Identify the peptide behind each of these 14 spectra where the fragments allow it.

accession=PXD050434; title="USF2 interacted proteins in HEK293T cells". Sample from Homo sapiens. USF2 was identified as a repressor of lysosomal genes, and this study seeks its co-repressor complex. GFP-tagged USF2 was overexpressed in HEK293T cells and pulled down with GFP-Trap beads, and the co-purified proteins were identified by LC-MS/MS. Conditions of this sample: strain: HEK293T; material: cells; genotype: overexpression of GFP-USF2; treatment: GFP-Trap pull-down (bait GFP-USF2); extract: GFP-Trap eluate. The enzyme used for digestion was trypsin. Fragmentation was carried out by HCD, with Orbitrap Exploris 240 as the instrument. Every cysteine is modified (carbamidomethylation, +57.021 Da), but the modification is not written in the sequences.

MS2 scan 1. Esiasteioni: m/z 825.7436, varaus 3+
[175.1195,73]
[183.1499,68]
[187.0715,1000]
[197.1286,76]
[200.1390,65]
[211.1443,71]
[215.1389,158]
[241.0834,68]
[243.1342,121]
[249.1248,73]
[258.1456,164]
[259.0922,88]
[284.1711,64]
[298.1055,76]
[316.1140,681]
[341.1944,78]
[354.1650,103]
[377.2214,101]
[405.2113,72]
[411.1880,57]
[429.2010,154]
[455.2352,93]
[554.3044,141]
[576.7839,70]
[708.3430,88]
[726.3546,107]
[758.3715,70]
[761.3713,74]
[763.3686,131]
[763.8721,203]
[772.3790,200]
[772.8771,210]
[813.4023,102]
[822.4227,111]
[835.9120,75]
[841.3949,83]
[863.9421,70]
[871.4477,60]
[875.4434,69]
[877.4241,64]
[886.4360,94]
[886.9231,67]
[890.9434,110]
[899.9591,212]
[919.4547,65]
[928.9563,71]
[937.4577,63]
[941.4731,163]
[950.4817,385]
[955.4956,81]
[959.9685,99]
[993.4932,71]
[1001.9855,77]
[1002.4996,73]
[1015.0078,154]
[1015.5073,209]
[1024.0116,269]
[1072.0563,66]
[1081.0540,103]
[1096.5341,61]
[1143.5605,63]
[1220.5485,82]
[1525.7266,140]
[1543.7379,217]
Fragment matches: 187.0715: b2; 316.1140: b3; 950.4817: y18(2+); 1024.0116: y19(2+); 1543.7379: y14; 899.9591: y17(2+); 772.8771: y14(2+) 13C; 1015.5073: y19-NH3(2+); 763.8721: y14-NH3(2+); 772.3790: y14(2+); 258.1456: TGV internal; 941.4731: y18-H2O(2+); 215.1389: EL-CO internal; 1015.0078: y19-H2O(2+); 429.2010: b4; 554.3044: y5; 1525.7266: y14-H2O; 763.3686: y14-H2O(2+); 243.1342: EL internal; 890.9434: y17-H2O(2+); 726.3546: y7; 813.4023: y15-NH3(2+); 455.2352: y4; 708.3430: y7-H2O; 259.0922: EE internal; 341.1944: y3; 197.1286: VP internal; 298.1055: b3-H2O; 249.1248: FT internal; 405.2113: FTGV internal; 211.1443: PI internal; 241.0834: EE-H2O internal; 183.1499: PI-CO internal; 1072.0563: y20-NH3(2+); 284.1711: y2; 871.4477: y16(2+); 411.1880: b4-H2O
Best candidate: GEELFTGVVPILVELDGDVNGHK + a potassium ion in place of a proton (+37.956 Da) (site open) (prob. 0.90)

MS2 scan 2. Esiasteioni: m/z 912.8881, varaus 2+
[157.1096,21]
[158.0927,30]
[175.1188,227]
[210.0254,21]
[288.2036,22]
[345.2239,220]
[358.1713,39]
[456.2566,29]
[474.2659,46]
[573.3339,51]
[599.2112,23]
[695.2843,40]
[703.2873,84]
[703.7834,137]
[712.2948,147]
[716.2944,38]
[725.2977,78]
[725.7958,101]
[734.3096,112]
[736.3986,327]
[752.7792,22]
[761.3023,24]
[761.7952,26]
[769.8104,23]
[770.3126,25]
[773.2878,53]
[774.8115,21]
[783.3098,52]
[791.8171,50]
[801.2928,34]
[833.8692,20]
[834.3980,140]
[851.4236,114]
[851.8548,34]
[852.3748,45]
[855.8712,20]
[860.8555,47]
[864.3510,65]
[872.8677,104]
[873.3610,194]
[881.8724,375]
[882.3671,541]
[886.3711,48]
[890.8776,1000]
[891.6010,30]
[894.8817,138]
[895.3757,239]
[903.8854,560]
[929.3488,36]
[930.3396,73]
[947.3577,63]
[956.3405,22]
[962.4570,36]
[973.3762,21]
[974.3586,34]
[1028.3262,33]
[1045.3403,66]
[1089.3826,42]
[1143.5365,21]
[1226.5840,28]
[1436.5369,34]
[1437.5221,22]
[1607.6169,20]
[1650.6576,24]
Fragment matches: none
Best candidate: no peptide assigned

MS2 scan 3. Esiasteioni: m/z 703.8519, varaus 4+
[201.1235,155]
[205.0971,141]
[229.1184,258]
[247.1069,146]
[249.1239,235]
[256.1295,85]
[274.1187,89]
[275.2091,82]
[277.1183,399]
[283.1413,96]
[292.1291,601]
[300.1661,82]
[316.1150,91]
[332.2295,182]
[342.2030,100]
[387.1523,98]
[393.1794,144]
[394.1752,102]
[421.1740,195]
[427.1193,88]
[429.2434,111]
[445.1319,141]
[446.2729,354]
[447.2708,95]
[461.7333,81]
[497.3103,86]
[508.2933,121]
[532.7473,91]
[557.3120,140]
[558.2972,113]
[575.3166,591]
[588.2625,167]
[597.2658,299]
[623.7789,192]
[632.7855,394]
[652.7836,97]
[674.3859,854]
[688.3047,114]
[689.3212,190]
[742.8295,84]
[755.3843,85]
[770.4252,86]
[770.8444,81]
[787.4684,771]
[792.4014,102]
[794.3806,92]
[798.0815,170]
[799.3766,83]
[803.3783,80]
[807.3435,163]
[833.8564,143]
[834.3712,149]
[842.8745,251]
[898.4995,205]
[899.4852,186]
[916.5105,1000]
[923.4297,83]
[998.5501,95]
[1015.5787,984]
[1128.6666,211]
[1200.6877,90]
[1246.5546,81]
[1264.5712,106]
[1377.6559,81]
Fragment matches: 916.5105: y8; 1015.5787: y9; 674.3859: y6; 787.4684: y7; 292.1291: b3; 575.3166: y5; 446.2729: y4; 229.1184: EV internal; 842.8745: b16(2+); 1128.6666: y10; 898.4995: y8-H2O; 899.4852: y8-NH3; 332.2295: y3; 807.3435: b15(2+); 201.1235: SL internal; 833.8564: b16-H2O(2+); 205.0971: GF internal; 445.1319: b4; 508.2933: y9(2+); 429.2434: y4-NH3; 342.2030: IVE internal; 387.1523: GEEA internal; 998.5501: y9-NH3; 316.1150: GEE internal; 274.1187: b3-H2O; 427.1193: b4-H2O; 497.3103: PASLK internal; 256.1295: PAS internal; 742.8295: b14(2+); 923.4297: b9-H2O; 300.1661: NGK internal; 275.2091: y2
Best candidate: SGFEPASLKEEVGEEAIVELVENGKK plus an aluminium ion in place of three protons (+23.958 Da), site not determined (prob. 0.90)

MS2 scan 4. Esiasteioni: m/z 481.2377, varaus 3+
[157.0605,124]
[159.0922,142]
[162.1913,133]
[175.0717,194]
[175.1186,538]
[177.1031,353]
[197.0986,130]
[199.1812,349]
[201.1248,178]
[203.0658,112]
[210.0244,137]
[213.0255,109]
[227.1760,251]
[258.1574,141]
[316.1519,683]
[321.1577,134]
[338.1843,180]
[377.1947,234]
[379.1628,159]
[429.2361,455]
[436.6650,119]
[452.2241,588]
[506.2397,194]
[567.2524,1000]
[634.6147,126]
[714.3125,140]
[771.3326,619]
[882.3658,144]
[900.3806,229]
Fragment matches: 567.2524: y4; 316.1519: b3; 771.3326: y6; 452.2241: y3; 175.1186: y1; 429.2361: b4; 199.1812: LL-CO internal; 227.1760: LL internal; 900.3806: y7; 175.0717: a2; 338.1843: y2; 882.3658: y7-H2O; 714.3125: y5; 321.1577: y2-NH3; 203.0658: b2
Best candidate: SDLLLEGFN(+0.98)NYR (prob. 0.95)

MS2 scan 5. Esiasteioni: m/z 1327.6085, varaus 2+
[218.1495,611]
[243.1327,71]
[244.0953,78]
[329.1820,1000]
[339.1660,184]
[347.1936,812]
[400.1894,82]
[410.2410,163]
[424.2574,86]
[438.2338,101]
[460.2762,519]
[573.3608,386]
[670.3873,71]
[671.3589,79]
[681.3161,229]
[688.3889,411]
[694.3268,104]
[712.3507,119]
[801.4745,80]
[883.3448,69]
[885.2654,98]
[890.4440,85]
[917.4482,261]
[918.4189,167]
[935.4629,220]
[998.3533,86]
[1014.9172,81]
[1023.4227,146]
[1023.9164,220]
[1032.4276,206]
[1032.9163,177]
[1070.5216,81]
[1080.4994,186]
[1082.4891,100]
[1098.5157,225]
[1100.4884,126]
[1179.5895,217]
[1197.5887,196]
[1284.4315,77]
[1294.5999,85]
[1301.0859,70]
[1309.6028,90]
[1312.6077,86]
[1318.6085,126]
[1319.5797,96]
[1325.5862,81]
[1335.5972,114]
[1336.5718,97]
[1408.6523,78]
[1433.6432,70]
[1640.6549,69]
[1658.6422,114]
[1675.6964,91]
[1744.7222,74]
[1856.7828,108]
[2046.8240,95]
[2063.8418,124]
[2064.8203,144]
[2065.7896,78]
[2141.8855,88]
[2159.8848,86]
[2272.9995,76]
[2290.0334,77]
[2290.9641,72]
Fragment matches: 329.1820: y3-H2O; 347.1936: y3; 218.1495: y2; 460.2762: y4; 688.3889: y6; 573.3608: y5; 917.4482: b9-H2O; 681.3161: b7-H2O; 1098.5157: b10; 935.4629: b9; 1179.5895: b11-H2O; 1032.4276: b18-H2O(2+); 1197.5887: b11; 1080.4994: b10-H2O; 339.1660: b4-H2O; 1032.9163: b18-NH3(2+); 918.4189: b9-NH3; 2064.8203: b18-NH3; 1100.4884: y9; 1318.6085: prec-H2O(2+); 2063.8418: b18-H2O; 1856.7828: y15; 438.2338: b5-H2O; 1082.4891: y9-H2O; 1675.6964: b15-H2O; 1312.6077: b12; 1294.5999: b12-H2O; 1070.5216: a10; 801.4745: y7; 671.3589: y6-NH3; 1408.6523: b13-H2O; 2290.0334: b20-H2O; 2290.9641: b20-NH3; 243.1327: IE internal; 670.3873: y6-H2O
Best candidate: EGLGVNEVHYVDNQDCIDLIEAK, carrying an aluminium ion in place of three protons (+23.958 Da) at an undetermined site (prob. 0.90)

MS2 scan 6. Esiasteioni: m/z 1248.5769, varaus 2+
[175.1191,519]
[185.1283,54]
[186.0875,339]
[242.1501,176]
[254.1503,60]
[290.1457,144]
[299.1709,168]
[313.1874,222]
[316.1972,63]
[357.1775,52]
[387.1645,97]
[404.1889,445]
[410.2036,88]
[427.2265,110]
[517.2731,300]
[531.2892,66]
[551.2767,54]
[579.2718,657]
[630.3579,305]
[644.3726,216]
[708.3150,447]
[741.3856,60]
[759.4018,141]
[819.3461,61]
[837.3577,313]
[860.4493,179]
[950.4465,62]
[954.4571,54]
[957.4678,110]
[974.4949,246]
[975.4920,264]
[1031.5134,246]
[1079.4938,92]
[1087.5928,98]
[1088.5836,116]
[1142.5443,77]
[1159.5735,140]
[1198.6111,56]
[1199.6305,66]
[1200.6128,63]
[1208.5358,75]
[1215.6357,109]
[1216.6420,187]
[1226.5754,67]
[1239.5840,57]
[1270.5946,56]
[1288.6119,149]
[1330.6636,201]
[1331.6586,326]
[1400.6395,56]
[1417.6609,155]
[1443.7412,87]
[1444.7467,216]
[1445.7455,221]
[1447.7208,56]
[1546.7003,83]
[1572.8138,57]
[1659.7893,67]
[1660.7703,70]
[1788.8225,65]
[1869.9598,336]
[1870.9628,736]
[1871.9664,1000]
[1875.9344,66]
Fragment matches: 579.2718: b5; 175.1191: y1; 708.3150: b6; 404.1889: y3; 186.0875: QG internal; 837.3577: b7; 630.3579: y5; 517.2731: y4; 975.4920: y8 13C; 1031.5134: y9; 974.4949: y8; 313.1874: b3; 860.4493: y7; 242.1501: QL internal; 1417.6609: y12; 1288.6119: y11; 290.1457: y2; 759.4018: y6; 1159.5735: y10; 957.4678: y8-NH3; 387.1645: y3-NH3; 1079.4938: b9; 1546.7003: y13; 1142.5443: y10-NH3; 1208.5358: b10; 1659.7893: y14; 1788.8225: y15; 950.4465: b8; 819.3461: b7-H2O; 741.3856: y6-H2O; 1400.6395: y12-NH3; 1270.5946: y11-H2O; 551.2767: a5; 185.1283: b2
Best candidate: IAQLEEELEEEQGNTELINDR, carrying an aluminium ion in place of three protons (+23.958 Da) at an undetermined site (prob. 0.90)

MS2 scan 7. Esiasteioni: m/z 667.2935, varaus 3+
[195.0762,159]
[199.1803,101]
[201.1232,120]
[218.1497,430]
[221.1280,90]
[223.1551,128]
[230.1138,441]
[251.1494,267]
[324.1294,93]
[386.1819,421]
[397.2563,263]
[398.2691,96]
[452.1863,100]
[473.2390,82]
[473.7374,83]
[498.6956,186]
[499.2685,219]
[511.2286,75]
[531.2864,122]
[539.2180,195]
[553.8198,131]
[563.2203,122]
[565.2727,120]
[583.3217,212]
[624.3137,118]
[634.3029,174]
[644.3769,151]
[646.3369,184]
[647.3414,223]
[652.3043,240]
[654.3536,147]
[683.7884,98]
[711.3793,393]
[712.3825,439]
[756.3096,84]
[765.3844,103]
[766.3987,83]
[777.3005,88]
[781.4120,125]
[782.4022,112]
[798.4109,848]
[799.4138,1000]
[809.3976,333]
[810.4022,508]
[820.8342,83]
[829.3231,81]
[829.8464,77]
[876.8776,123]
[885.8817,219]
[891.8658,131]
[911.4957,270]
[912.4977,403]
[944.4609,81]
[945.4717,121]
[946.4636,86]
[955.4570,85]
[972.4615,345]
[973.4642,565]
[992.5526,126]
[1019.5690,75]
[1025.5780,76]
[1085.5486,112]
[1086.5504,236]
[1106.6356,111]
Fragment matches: none
Best candidate: unassigned

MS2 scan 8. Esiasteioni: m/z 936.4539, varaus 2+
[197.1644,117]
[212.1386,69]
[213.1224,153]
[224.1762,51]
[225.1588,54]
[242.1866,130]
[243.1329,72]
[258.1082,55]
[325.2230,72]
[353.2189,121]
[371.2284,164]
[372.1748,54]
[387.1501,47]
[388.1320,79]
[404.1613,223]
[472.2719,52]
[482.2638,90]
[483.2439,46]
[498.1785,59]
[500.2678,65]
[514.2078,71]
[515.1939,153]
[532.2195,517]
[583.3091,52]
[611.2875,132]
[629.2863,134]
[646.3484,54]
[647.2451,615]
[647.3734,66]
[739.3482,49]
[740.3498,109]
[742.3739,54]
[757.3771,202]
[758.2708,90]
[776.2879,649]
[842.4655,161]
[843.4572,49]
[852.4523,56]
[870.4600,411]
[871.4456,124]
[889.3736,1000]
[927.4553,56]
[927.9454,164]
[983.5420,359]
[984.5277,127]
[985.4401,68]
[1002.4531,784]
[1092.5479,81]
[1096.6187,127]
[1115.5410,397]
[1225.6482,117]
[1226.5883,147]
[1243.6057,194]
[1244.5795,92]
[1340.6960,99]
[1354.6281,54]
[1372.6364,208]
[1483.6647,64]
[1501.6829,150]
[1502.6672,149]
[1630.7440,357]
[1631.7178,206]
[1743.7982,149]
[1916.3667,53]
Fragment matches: 889.3736: y7; 1002.4531: y8; 776.2879: y6; 647.2451: y5; 532.2195: y4; 870.4600: b7; 1115.5410: y9; 983.5420: b8; 1630.7440: y13; 404.1613: y3; 1372.6364: y11; 757.3771: b6; 1243.6057: y10; 927.9454: prec-NH3(2+); 371.2284: b3; 842.4655: a7; 515.1939: y4-NH3; 1501.6829: y12; 1743.7982: y14; 1226.5883: y10-NH3; 242.1866: b2; 1096.6187: b9; 353.2189: b3-H2O; 1225.6482: b10; 740.3498: b6-NH3; 1340.6960: b11; 482.2638: b4-H2O; 758.2708: y6-H2O; 243.1329: LE internal; 514.2078: y4-H2O; 985.4401: y8-NH3; 500.2678: b4; 1483.6647: y12-H2O; 852.4523: b7-H2O; 927.4553: prec-H2O(2+); 258.1082: EQ internal; 1354.6281: y11-H2O; 225.1588: b2-NH3; 372.1748: LEE internal; 224.1762: b2-H2O; 387.1501: EEQ internal; 483.2439: b4-NH3
Best candidate: KLEEEQIILEDQN(-17.03)CK (prob. 0.70)

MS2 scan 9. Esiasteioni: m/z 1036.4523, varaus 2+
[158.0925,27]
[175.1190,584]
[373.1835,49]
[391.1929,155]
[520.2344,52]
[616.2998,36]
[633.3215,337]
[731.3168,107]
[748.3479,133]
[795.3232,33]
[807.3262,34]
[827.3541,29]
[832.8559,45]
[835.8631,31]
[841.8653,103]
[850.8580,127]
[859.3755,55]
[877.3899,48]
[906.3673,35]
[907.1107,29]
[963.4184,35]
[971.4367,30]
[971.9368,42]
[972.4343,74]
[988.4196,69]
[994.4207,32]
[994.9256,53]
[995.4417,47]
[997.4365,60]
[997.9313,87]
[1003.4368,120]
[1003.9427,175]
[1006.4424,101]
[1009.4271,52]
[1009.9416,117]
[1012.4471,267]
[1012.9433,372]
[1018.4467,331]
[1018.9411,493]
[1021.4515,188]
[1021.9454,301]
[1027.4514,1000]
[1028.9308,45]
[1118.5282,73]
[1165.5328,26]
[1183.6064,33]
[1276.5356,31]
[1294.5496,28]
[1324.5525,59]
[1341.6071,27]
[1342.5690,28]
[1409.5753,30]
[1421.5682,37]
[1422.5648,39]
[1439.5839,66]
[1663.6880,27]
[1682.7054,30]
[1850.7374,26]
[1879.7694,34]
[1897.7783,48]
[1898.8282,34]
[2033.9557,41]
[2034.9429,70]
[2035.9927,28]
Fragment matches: 1027.4514: prec-H2O(2+); 175.1190: y1; 633.3215: y5; 391.1929: y3; 748.3479: y6; 850.8580: y14(2+); 731.3168: y6-NH3; 841.8653: y14-H2O(2+); 972.4343: y16(2+) 13C; 1118.5282: y9; 988.4196: y8-NH3; 1439.5839: b12; 1324.5525: b11; 859.3755: y7-H2O; 520.2344: y4; 373.1835: y3-H2O; 1897.7783: b16; 877.3899: y7; 971.9368: y16(2+); 1422.5648: b12-NH3; 1421.5682: b12-H2O; 616.2998: y5-NH3; 963.4184: y16-NH3(2+); 1879.7694: b16-H2O; 1682.7054: y14-H2O; 158.0925: y1-NH3; 1663.6880: b14-H2O
Best candidate: ELESQISELQEDLESER with a calcium ion in place of two protons (+37.947 Da) (unlocalised) (prob. 0.90)

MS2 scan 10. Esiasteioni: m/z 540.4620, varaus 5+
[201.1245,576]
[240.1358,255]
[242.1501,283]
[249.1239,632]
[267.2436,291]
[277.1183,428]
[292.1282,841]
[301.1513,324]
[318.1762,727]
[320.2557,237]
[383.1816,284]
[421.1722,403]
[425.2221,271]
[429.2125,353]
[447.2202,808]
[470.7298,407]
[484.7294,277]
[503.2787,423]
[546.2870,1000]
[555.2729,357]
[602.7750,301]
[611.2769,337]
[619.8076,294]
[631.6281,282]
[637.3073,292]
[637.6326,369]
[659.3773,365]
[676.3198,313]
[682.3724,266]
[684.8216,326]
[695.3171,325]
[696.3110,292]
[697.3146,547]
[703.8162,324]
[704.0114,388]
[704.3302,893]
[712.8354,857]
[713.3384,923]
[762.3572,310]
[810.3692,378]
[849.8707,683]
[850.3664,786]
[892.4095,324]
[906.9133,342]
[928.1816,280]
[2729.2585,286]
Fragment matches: 546.2870: y5; 713.3384: y13(2+) 13C; 704.3302: y13-NH3(2+); 712.8354: y13(2+); 292.1282: b3; 447.2202: y4; 318.1762: y3; 249.1239: FE-CO internal; 201.1245: SL internal; 277.1183: FE internal; 421.1722: b4; 704.0114: y19(3+); 659.3773: y6; 555.2729: y10(2+); 429.2125: y4-H2O; 611.2769: y11-NH3(2+); 301.1513: y3-NH3; 703.8162: y13-H2O(2+); 762.3572: y14(2+); 619.8076: y11(2+); 637.3073: y17(3+)
Best candidate: SGFEPASLKEEVGEEAIVELVENGK plus a calcium ion in place of two protons (+37.947 Da), site not determined (prob. 0.90)

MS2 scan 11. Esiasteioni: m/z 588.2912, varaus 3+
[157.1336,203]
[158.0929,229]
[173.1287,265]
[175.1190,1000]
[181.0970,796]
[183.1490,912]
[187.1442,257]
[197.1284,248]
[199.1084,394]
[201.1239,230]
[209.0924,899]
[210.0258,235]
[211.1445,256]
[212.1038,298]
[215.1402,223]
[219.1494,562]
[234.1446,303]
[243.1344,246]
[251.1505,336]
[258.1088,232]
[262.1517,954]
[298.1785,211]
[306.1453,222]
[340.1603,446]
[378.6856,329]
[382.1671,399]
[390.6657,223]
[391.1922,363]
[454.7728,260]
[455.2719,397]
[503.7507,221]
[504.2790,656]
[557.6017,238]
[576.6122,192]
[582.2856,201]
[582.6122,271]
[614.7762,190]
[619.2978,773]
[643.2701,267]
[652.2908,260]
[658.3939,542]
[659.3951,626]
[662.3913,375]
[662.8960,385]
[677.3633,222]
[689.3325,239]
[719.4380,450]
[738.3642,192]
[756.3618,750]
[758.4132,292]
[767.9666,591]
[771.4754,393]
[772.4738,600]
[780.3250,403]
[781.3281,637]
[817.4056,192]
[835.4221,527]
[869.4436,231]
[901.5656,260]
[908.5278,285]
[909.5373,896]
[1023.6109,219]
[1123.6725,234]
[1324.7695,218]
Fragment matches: 175.1190: y1; 262.1517: y2; 619.2978: y5; 756.3618: y6; 504.2790: y4; 781.3281: b6; 382.1671: a3; 391.1922: y3; 378.6856: y6(2+); 582.6122: prec-NH3(3+); 652.2908: b5; 869.4436: y7; 158.0929: y1-NH3; 677.3633: y11(2+); 582.2856: prec-H2O(3+); 738.3642: y6-H2O
Best candidate: KQELEEILHDLESR, carrying an aluminium ion in place of three protons (+23.958 Da) at an undetermined site (prob. 0.90)

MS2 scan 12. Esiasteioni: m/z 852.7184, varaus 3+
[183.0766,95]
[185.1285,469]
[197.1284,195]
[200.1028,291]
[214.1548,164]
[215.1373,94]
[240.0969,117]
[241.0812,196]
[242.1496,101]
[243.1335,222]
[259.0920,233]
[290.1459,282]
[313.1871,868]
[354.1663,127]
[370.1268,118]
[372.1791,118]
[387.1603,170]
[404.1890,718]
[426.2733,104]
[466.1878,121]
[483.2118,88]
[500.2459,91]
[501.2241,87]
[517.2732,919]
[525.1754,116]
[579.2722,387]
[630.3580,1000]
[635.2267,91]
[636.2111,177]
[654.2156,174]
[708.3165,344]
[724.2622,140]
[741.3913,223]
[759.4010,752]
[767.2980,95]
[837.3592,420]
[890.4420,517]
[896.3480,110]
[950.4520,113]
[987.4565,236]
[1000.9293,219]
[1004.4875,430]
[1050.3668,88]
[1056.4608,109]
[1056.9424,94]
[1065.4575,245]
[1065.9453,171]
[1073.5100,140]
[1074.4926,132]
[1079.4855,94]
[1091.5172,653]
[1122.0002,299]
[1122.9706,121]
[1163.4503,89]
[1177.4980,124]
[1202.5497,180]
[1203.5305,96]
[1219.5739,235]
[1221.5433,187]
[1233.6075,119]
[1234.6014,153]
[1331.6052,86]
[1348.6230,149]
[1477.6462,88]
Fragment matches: 630.3580: y5; 517.2732: y4; 313.1871: b3; 759.4010: y6; 404.1890: y3; 1091.5172: y9; 890.4420: y7; 185.1285: b2; 1004.4875: y8; 837.3592: b7; 579.2722: b5; 708.3165: b6; 200.1028: AQ internal; 290.1459: y2; 987.4565: y8-NH3; 1219.5739: y10; 259.0920: EE internal; 741.3913: y6-H2O; 243.1335: EL internal; 241.0812: EE-H2O internal; 1202.5497: y10-NH3; 1065.9453: y17(2+); 387.1603: y3-NH3; 214.1548: QL-CO internal; 1348.6230: y11; 1073.5100: y9-H2O; 1074.4926: y9-NH3; 354.1663: EEL-H2O internal; 1177.4980: y19-H2O(2+); 466.1878: AQLE(+23.96) internal; 372.1791: EEL internal; 525.1754: LE(+23.96)EE internal; 950.4520: b8; 426.2733: b4; 242.1496: QL internal; 215.1373: EL-CO internal; 1079.4855: b9; 1056.9424: y17-H2O(2+); 500.2459: y4-NH3; 1331.6052: y11-NH3
Best candidate: IAQLEEELEEEQSNMELLNDR and an aluminium ion in place of three protons (+23.958 Da), position not fixed by the fragments (prob. 0.90)

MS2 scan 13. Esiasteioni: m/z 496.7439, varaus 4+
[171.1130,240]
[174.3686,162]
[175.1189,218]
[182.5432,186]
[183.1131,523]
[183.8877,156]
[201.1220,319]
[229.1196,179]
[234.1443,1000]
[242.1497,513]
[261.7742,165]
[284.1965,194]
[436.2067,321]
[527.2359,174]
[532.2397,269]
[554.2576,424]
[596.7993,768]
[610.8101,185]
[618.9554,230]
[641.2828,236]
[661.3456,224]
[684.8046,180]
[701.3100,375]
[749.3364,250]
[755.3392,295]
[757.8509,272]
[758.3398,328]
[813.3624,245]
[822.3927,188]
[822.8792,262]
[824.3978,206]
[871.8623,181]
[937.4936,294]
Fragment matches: 234.1443: y2; 242.1497: b2; 701.3100: y13(2+); 436.2067: y4; 757.8509: y14(2+); 749.3364: y14-NH3(2+); 813.3624: y15-H2O(2+); 284.1965: GLL internal; 822.3927: y15(2+)
Best candidate: LQVELDNVTGLLSQSDSK, carrying a potassium ion in place of a proton (+37.956 Da) at an undetermined site (prob. 0.40)

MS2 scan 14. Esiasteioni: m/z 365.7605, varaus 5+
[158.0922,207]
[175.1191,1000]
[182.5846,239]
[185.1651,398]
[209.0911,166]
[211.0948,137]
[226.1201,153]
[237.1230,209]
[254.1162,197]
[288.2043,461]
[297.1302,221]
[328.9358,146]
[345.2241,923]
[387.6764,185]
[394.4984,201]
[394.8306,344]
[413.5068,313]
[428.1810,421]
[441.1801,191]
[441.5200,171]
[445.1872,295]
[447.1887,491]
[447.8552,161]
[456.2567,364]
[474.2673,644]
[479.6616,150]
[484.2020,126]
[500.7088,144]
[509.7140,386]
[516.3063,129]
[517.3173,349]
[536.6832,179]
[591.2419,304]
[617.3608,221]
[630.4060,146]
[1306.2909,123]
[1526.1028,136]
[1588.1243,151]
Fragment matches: 175.1191: y1; 345.2241: y3; 474.2673: y4; 288.2043: y2; 509.7140: y8(2+); 456.2567: y4-H2O; 591.2419: y9(2+); 445.1872: y7(2+); 158.0922: y1-NH3; 536.6832: b9-NH3(2+); 226.1201: b2-NH3; 500.7088: y8-H2O(2+)
Best candidate: NKDQGTYEDYVEGLR and a calcium ion in place of two protons (+37.947 Da), position not fixed by the fragments (prob. 0.90)